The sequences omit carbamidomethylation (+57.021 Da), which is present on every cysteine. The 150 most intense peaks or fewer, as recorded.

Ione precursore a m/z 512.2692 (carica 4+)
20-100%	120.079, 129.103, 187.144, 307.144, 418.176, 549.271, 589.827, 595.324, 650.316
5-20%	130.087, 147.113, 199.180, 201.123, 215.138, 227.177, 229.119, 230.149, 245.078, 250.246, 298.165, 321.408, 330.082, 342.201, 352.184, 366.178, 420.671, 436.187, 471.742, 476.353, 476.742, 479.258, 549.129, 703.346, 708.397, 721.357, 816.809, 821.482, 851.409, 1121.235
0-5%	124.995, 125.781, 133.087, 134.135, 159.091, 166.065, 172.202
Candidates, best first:
#1 TKDLHIILDEFATLECK, 0.99
Explained intensity: 79%
Protein match: Alkaline phosphatase, putative (PF3D7_0912400, Q8I328)
Residues: 384-400
Species: Plasmodium falciparum
Precursor neutral mass: 2045.048 Da
Peak annotations:
| m/z | ion |
|---|---|
| 147.113 | y1 |
| 307.144 | y2 |
| 436.187 | y3 |
| 549.271 | y4 |
| 650.316 | y5 |
| 721.357 | y6 |
| 230.149 | b2 |
| 595.324 | b5 |
| 298.165 | b5^2 |
| 708.397 | b6 |
| 821.482 | b7 |
| 589.827 | b10^2 |
| 129.103 | y1-18 |
| 130.087 | y1-17 |
| 418.176 | y3-18 |
| 703.346 | y6-18 |
| 851.409 | y7-17 |
| 187.144 | int TL-28 |
| 199.180 | int II-28 |
| 201.123 | int DL-28 |
| 215.138 | int TL |
| 227.177 | int II |
| 229.119 | int DL |
| 245.078 | int DE |
| 342.201 | int ILD |
| 366.178 | int DLH |
| 120.079 | immonium F |

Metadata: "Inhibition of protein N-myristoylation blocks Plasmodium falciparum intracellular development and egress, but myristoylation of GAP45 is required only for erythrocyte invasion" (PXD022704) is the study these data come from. Sample species: Plasmodium falciparum 3D7. Recorded for this sample: strain: 3D7; material: schizont-stage parasites (saponin-lysed infected erythrocytes); treatment: vehicle (DMSO); time: 11 hours labelling, 34 to 45 hours post-invasion; medium: RPMI 1640 with Albumax II; extract: YnMyr-labelled proteins, neutravidin enriched. Protease for the digest: trypsin. Spectra from Q Exactive.